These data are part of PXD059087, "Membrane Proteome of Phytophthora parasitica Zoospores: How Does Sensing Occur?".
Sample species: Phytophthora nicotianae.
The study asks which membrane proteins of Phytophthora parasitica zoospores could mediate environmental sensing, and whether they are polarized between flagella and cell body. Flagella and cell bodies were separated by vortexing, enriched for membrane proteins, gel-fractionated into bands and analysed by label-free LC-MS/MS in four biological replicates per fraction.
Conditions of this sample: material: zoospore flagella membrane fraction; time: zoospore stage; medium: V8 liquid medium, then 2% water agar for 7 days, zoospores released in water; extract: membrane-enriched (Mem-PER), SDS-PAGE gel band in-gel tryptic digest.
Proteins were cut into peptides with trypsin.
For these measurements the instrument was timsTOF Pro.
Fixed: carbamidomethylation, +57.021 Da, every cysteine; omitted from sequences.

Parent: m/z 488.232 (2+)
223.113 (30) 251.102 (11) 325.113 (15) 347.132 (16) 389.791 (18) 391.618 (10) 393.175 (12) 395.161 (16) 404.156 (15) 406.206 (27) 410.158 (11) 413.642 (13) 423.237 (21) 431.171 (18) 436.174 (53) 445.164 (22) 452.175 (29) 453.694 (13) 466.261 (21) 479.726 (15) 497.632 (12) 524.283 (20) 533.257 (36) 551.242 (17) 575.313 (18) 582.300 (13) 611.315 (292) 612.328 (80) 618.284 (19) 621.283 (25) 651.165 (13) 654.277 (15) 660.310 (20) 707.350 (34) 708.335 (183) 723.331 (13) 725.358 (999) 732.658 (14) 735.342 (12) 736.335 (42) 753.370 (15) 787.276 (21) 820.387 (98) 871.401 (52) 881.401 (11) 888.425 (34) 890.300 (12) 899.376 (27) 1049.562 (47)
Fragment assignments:
  423.237 y3
  524.283 y4
  611.315 y5
  725.358 y6
  888.425 y7
  251.102 b2
  452.175 b4
  654.277 b6
  406.206 y3-17
  707.350 y6-18
  708.335 y6-17
  871.401 y7-17
  347.132 b3-18
  479.726 precursor-17^2+
Top hit: SYNSTTFR (confidence 99%)
Intensity explained: 68% | Backbone bonds with an ion: 6 of 7 | Organism: Phytophthora nicotianae | Neutral mass: 974.449 Da | Residues the ladder does not order: F7-R8